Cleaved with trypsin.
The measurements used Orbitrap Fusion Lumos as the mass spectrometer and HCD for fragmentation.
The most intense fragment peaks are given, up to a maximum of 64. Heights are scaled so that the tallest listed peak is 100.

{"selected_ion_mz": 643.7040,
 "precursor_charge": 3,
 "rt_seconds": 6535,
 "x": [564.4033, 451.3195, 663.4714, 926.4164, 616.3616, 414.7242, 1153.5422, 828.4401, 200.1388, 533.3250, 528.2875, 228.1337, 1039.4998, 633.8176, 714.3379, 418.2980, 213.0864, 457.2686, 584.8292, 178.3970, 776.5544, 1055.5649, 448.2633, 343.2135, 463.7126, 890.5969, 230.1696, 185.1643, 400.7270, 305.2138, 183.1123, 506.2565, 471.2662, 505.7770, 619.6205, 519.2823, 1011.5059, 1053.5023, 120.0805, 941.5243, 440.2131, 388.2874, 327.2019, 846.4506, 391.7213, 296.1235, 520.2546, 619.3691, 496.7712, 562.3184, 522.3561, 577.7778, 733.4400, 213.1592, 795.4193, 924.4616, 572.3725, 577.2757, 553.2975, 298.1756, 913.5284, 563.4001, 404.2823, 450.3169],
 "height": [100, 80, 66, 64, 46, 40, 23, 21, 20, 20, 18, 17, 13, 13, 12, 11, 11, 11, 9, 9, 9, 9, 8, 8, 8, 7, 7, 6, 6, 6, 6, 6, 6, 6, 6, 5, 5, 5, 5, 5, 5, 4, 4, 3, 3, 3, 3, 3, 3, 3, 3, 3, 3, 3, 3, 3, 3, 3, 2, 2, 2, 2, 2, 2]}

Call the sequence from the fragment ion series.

With m/z 643.7040 and charge 3+, the precursor has a neutral mass of 1928.090 Da.

y ladder (C-terminus first), start = water + proton (19.018):
y1 451.3195: +432.3017 = K(+304.21)
y2 564.4033: +113.0838 = L/I
y3 663.4714: +99.0681 = V
y4 776.5544: +113.0830 = L/I
y5 890.5969: +114.0425 = N
MH+ - last y ion: 1038.50 = an unread stretch

The b series goes from the N-terminus, and its starting value is a proton (1.007):
b1 418.2980: +417.2907 = L/I with the terminal +304.21
b2 533.3250: +115.0270 = D
b3 714.3379: +181.0129 = T(+79.97)
b5 926.4164: +212.0785 = a mass that would fit D + P
b6 1039.4998: +113.0834 = L/I
b7 1153.5422: +114.0424 = N

Together the steps give (tmtpro)-LDT(ph)(212.0785 Da)LNLVLK(tmtpro), with each open stretch written as its mass. I and L are not distinguished.

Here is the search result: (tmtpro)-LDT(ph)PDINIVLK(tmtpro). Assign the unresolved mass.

- PD: calculated 212.080, observed 212.0785
The peptide's calculated mass is 1928.088 Da.

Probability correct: 0.99
Labelled peaks: 185.1643 = IV-CO internal, 200.1388 = IN-CO internal, 213.0864 = PD internal, 213.1592 = IV internal, 228.1337 = IN internal, 305.2138 = whole tag, 327.2019 = NIV internal, 418.2980 = b1, 440.2131 = PDIN internal, 451.3195 = y1, 533.3250 = b2, 553.2975 = PDINI internal, 564.4033 = y2, 616.3616 = b3-H3PO4, 663.4714 = y3, 714.3379 = b3, 776.5544 = y4, 828.4401 = b5-H3PO4, 890.5969 = y5, 926.4164 = b5, 941.5243 = b6-H3PO4, 1011.5059 = a6, 1039.4998 = b6, 1055.5649 = b7-H3PO4, 1153.5422 = b7